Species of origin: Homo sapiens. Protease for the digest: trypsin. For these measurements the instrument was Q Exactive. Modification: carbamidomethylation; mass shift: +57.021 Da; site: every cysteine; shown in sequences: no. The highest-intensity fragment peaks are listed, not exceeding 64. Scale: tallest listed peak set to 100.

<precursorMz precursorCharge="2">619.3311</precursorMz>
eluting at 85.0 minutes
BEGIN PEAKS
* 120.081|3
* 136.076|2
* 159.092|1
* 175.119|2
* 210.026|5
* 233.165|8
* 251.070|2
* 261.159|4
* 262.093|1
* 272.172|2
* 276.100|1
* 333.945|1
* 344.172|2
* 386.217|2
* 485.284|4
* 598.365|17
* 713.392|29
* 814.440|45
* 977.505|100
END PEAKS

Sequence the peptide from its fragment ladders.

The precursor at m/z 619.3311 with charge 2+ has a neutral mass of 1236.648 Da.

The y series is read from the C-terminus and starts from water plus a proton (19.018):
y1 175.119: +156.101 = R
y2 272.172: +97.053 = P
y3 386.217: +114.045 = N
y4 485.284: +99.067 = V
y5 598.365: +113.081 = L/I
y6 713.392: +115.027 = D
y7 814.440: +101.048 = T
y8 977.505: +163.065 = Y
From the final y ion to the full peptide (MH+): 260.15 = a mass that would fit F + L/I

So far the sequence reads [260.15 Da]YTDLVNPR, with masses in place of the unread parts. Mass does not tell L from I, so L stands for either.

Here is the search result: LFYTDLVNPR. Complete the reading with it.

260.15 = LF (calculated 260.152)
Whole peptide: calculated 1236.650 Da, measured 1236.648.

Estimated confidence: firm, 99%
Interpreted peaks:
| m/z | ion |
|---|---|
| 175.119 | y1 +R |
| 272.172 | y2 +P |
| 386.217 | y3 +N |
| 485.284 | y4 +V |
| 598.365 | y5 +L |
| 713.392 | y6 +D |
| 814.440 | y7 +T |
| 977.505 | y8 +Y |
| 261.159 | b2 +LF |
| 233.165 | a2 |
| 120.081 | immonium F |
| 136.076 | immonium Y |